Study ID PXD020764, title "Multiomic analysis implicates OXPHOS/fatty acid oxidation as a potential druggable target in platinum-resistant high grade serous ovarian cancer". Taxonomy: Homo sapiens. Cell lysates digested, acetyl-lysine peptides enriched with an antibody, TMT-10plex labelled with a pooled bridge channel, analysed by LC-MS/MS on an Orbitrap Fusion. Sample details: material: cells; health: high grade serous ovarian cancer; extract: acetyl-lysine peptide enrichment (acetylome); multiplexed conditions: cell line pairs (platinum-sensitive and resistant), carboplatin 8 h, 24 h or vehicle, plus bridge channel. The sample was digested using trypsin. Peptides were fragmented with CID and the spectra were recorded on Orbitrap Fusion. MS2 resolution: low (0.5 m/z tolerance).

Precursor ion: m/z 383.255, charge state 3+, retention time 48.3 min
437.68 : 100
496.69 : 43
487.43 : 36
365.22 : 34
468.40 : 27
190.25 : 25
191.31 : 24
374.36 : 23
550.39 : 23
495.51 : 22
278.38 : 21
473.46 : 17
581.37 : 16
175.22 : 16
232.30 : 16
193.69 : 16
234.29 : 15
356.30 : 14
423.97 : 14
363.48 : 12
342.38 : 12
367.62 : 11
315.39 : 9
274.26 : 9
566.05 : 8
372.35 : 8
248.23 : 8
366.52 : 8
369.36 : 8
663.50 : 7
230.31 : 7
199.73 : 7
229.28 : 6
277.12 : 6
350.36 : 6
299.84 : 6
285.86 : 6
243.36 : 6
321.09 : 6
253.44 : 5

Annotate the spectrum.
175.22 = y1, 274.26 = y2, 550.39 = y4, 663.50 = y5, 193.69 = b1 2+, 243.36 = b2 2+, 299.84 = b3 2+, 356.30 = b4 2+, 437.68 = b5 2+, 487.43 = b6 2+, 468.40 = b2-NH3, 581.37 = b3-NH3

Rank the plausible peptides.
[TMT6plex]-RVLLYVR - 99%

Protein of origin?
Grainyhead-like protein 1 homolog (GRHL1, Q9NZI5), residues 530 to 536 (not unique: other genes encoding it, 2).